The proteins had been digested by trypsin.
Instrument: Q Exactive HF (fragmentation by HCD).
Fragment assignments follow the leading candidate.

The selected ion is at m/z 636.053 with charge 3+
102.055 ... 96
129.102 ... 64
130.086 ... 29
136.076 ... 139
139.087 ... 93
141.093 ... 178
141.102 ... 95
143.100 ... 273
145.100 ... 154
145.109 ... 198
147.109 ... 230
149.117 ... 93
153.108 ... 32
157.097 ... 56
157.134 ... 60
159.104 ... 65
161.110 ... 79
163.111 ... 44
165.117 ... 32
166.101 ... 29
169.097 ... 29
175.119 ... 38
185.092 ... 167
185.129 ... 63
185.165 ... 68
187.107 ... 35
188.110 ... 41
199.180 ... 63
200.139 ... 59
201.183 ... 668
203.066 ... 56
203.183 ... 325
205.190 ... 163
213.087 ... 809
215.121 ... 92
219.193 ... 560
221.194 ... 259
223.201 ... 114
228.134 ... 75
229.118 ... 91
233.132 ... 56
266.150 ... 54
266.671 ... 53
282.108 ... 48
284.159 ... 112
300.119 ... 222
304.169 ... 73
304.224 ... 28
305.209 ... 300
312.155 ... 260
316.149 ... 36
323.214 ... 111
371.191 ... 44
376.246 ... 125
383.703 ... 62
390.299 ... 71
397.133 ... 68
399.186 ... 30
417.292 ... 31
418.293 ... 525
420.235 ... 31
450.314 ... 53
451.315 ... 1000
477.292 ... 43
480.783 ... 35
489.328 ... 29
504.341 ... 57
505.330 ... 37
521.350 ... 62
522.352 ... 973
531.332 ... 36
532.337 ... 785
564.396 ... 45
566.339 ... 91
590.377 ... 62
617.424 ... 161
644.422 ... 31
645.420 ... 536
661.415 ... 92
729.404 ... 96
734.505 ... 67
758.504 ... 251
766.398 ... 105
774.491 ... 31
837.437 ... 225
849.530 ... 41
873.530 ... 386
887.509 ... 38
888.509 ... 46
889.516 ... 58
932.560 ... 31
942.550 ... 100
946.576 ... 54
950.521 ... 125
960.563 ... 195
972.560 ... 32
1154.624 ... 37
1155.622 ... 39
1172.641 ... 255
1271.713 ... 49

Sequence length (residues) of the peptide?
A total of 12 residues.

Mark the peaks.
282.108: int DSP-H2O, 300.119: int DSP, 305.209: tag ion, 312.155: int PDV, 316.149: int LDS, 390.299: a1, 399.186: int SPDV, 418.293: b1, 451.315: y1, 504.341: a2, 505.330: y2-NH3, 522.352: y2, 532.337: b2, 617.424: a3, 645.420: b3, 734.505: y4, 758.504: b4, 849.530: y5, 873.530: b5, 932.560: a6, 942.550: b6-H2O, 946.576: y6, 960.563: b6, 1154.624: b8-H2O, 1155.622: b8-NH3, 1172.641: b8, 1271.713: b9

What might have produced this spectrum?
(+304.21)-INILDSPDVIAK(+304.21), firm
Probable second peptide in the scan: (+304.21)-AFNEAIIIYDK(+304.21), 3+, precursor 635.70. Ions: 566.339: y2, 729.404: y3, 766.398: b4, 837.437: b5, 950.521: b6